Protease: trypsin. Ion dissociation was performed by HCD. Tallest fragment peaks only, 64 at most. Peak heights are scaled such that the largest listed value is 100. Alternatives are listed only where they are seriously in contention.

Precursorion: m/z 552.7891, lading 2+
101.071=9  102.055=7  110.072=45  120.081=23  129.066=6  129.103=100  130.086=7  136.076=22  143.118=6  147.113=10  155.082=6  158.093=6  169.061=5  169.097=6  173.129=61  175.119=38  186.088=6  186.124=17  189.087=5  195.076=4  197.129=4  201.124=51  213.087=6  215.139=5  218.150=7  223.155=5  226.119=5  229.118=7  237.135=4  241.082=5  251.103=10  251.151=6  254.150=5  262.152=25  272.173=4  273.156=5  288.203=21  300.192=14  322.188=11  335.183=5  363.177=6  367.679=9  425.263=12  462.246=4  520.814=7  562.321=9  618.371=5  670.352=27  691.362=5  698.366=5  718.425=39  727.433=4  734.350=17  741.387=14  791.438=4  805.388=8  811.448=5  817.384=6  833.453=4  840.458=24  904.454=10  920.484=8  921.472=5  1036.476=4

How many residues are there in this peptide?
The peptide has 10 residues.

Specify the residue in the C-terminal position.
The residue is arginine (R).

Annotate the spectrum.
175.119: y1, 262.152: y2, 734.350: y6, 367.679: y6++, 805.388: y7, 904.454: y8, 201.124: b2, 300.192: b3, 158.093: y1-NH3, 670.352: y6-CH4SO, 741.387: y7-CH4SO, 840.458: y8-CH4SO, 173.129: a2

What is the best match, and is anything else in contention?
1. TVVAPM[Oxidation]LDSR, probability 99%

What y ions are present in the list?
y1, y2, y6, y7 and y8.

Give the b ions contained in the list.
b2 and b3.

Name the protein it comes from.
Procollagen galactosyltransferase 1 (COLGALT1, Q8NBJ5, Homo sapiens), residues 186 to 195.

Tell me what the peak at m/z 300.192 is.
That peak, m/z 300.192, is b3: the first 3 residues (TVV), charge 1+.